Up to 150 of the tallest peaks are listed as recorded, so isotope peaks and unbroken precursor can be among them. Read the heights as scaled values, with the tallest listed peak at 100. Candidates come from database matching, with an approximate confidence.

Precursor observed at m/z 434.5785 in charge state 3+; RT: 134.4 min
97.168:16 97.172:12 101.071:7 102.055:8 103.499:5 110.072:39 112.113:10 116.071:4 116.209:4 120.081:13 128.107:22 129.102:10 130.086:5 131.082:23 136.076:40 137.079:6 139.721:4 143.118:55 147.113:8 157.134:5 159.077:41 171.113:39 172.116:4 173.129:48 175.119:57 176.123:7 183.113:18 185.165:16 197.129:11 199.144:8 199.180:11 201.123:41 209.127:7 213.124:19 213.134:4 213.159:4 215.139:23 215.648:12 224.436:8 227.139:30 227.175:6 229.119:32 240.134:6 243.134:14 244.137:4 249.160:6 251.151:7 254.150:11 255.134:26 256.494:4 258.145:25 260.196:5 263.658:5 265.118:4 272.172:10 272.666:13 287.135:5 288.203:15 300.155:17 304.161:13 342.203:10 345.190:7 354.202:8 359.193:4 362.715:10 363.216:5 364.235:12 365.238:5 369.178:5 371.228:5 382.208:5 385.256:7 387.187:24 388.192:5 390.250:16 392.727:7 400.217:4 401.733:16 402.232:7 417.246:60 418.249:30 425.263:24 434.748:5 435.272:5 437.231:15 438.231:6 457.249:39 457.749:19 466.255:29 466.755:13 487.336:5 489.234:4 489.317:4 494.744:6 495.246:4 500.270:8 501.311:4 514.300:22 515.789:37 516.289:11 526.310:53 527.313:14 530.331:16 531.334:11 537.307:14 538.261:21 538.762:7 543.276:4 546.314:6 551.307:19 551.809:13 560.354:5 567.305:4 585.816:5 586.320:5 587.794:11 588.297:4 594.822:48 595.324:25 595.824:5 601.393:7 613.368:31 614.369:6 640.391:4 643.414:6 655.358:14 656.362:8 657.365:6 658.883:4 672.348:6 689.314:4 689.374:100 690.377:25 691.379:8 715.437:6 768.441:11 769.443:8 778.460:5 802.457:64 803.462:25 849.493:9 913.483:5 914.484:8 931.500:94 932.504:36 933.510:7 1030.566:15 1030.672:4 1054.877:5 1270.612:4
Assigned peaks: y1+ (175.119) | y2+ (288.203) | y3+ (425.263) | y3++ (213.134) | y4+ (526.310) | y4++ (263.658) | y5+ (689.374) | y5++ (345.190) | y6+ (802.457) | y6++ (401.733) | y7+ (931.500) | y7++ (466.255) | y8+ (1030.566) | y8++ (515.789) | y9++ (551.307) | y10++ (594.822) | b2+ (201.123) | b4+ (371.228) | b5+ (500.270) | y5-NH3+ (672.348) | y6-H2O++ (392.727) | y7-H2O+ (913.483) | y7-H2O++ (457.249) | y10-H2O++ (585.816) | b2-H2O+ (183.113) | b3-H2O+ (254.150) | a2+ (173.129) | internal SA-CO (131.082) | internal AV-CO (143.118) | internal SA (159.077) | internal AV (171.113) | internal EL-CO (215.139) | internal VE (229.119) | internal SAV-H2O (240.134) | internal EL (243.134) | internal HL (251.151) | internal SAV (258.145) | internal YT (265.118) | internal AVE (300.155) | internal VEL (342.203) | internal SAVE (387.187) | immonium E (102.055) | immonium H (110.072) | immonium Y (136.076) | immonium Y isotope (137.079) | internal AV isotope (172.116) | y1+ isotope (176.123) | internal EL isotope (244.137) | internal SAVE isotope (388.192) | y6++ isotope (402.232) | y7-H2O++ isotope (457.749) | y7++ isotope (466.755) | y8++ isotope (516.289) | y4+ isotope (527.313) | y9++ isotope (551.809) | y10-H2O++ isotope (586.320) | y10++ isotope (595.324) | y10++ 2nd isotope (595.824) | y5+ isotope (690.377) | y5+ 2nd isotope (691.379) | y6+ isotope (803.462) | y7+ isotope (932.504) | y7+ 2nd isotope (933.510)
Best match: ISAVELYTHLR (confidence 99%)
Modified residues: none
Molecular formula: C59H96N16O17
Matched intensity: 63%
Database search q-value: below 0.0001
Protein's organism: Drosophila melanogaster
Measured neutral mass: 1300.714 Da
Another precursor seems to contribute: LLHYQLILER (3+), giving b2+ (227.175) | y2+ (304.161) | b3+ (364.235) | y3+ (417.246) | y4+ (530.331) | y5+ (643.414) | b5+ (655.358) | b6+ (768.441)

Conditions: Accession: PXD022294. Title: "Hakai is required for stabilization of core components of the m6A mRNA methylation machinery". This one is from Drosophila melanogaster. Conditions of this sample: strain: S2R+; material: cells; genotype: control knockdown (lacZ dsRNA). The sample was digested using trypsin. How were the spectra acquired? On Q Exactive Plus, using HCD.